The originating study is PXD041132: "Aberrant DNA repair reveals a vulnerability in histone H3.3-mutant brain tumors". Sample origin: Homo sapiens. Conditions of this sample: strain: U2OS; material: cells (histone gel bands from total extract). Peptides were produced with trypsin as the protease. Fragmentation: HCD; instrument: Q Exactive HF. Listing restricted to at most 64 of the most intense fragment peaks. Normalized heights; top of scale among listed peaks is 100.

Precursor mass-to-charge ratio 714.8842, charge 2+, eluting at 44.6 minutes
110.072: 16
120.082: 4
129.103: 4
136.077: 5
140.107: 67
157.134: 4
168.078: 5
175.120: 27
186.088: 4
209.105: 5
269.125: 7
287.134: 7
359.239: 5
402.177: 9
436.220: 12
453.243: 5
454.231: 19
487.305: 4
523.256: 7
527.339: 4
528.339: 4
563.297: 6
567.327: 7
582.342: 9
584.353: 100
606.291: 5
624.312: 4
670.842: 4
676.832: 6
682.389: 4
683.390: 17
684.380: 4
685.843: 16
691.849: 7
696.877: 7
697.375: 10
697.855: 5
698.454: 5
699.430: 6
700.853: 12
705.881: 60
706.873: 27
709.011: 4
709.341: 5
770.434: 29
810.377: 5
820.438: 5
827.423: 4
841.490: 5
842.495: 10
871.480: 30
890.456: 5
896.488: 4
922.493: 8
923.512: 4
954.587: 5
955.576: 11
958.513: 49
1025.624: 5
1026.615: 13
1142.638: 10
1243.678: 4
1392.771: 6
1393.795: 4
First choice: QGTK[+56.0262]STWPQK[+56.0262]R (0.90)
PTMs: propionylation on K4 and propionylation on K10 | Matched intensity: 48% | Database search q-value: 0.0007 | Protein match: Ribosomal RNA-processing protein 7 homolog A (RRP7A, Q9Y3A4) | Species: Homo sapiens | Order not shown by the fragments: Q1-G2
Labelled peaks: {"y1+": 175.12, "y2+": 359.24, "y3+": 487.31, "y4+": 584.35, "y5+": 770.43, "y6+": 871.48, "y7+": 958.51, "y8+": 1142.64, "y9+": 1243.68, "b2+": 186.09, "b3+": 287.13, "y4-NH3+": 567.33, "b2-H2O+": 168.08, "b3-H2O+": 269.13, "b4-H2O+": 453.24, "b4-NH3+": 454.23, "precursor-H2O++": 705.88}